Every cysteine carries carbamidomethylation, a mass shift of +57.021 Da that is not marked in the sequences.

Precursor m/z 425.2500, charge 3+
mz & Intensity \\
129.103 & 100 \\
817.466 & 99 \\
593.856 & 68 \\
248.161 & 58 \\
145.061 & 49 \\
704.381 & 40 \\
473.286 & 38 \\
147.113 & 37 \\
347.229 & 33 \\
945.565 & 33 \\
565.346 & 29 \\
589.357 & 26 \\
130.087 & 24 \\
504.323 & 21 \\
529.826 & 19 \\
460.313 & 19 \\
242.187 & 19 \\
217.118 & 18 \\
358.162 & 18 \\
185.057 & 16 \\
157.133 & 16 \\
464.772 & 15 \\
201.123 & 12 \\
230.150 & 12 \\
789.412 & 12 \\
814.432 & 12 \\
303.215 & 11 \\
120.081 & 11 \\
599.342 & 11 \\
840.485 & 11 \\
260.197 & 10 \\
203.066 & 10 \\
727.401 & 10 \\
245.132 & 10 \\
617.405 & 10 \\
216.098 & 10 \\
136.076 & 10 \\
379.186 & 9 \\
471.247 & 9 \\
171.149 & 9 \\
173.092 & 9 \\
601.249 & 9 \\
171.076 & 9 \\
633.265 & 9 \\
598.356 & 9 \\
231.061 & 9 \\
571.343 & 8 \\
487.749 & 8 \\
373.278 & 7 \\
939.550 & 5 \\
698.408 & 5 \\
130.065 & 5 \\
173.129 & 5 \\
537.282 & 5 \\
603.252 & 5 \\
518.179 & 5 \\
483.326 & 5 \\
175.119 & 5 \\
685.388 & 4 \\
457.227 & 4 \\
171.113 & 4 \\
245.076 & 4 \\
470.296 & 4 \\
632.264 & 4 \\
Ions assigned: {"y1-H2O": 129.103, "y1-NH3": 130.087, "b2": 145.061, "y1": 147.113, "VT-CO internal": 173.129, "VT internal": 201.123, "b3": 216.098, "y2-H2O": 230.150, "LK internal": 242.187, "DE internal": 245.076, "y2": 248.161, "y3": 347.229, "LDE internal": 358.162, "DELV internal": 457.227, "y4": 460.313, "y8-NH3 2+": 464.772, "LKLD internal": 470.296, "LDEL internal": 471.247, "y8 2+": 473.286, "y9 2+": 529.826, "y10 2+": 565.346, "y5-H2O": 571.343, "y5": 589.357, "y11 2+": 593.856, "b7": 685.388, "y6": 704.381, "b8": 814.432, "y7": 817.466, "y8": 945.565}
Candidates, best first: {"SGALKLDELVTK": "99%"}
Modified residues: none
Theoretical neutral mass: 1272.7289 Da
Error: -0.6 ppm
Intensity explained: 72%
Backbone bonds with an ion: 11 of 11
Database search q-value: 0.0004

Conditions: Proteins were subjected to digestion with trypsin. Tandem mass spectra were obtained on Q Exactive by means of HCD fragmentation.